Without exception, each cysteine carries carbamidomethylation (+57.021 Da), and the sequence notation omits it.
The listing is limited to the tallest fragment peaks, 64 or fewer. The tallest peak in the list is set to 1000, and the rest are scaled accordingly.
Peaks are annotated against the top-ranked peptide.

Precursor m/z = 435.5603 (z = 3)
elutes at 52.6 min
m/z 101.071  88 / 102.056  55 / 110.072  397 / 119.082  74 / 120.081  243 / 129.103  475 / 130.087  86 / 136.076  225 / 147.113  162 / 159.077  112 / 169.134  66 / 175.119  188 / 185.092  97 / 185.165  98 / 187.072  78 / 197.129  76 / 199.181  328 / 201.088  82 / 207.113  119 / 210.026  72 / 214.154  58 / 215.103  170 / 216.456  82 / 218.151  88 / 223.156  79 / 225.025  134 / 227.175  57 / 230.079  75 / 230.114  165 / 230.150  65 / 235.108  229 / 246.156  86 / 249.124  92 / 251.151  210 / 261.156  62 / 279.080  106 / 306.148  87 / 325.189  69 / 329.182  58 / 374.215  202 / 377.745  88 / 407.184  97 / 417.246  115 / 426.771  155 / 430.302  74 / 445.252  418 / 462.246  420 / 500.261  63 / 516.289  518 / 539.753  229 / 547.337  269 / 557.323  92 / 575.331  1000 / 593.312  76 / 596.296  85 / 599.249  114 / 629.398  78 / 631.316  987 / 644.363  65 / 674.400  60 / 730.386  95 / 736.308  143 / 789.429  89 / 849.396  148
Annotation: 101.07 -> imm Q; 102.06 -> imm E; 110.07 -> imm H; 129.10 -> y1-H2O; 130.09 -> y1-NH3; 136.08 -> imm Y; 147.11 -> y1; 199.18 -> a2; 227.18 -> b2; 539.75 -> y8++; 596.30 -> y9++; 599.25 -> y4; 736.31 -> y5; 849.40 -> y6
Putative peptide: LLTQLHYCEK
How sure: 99%
Next best: none found
Calculated monoisotopic mass: 1303.6595 Da
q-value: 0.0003
Taxon: Mus musculus
Neutral mass: 1303.659 Da

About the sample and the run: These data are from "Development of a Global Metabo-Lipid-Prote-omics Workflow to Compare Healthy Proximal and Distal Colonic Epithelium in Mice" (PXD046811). Sample: Mus musculus. The peptides result from digestion with trypsin. Peptides were fragmented with HCD and the spectra were recorded on Q Exactive HF-X.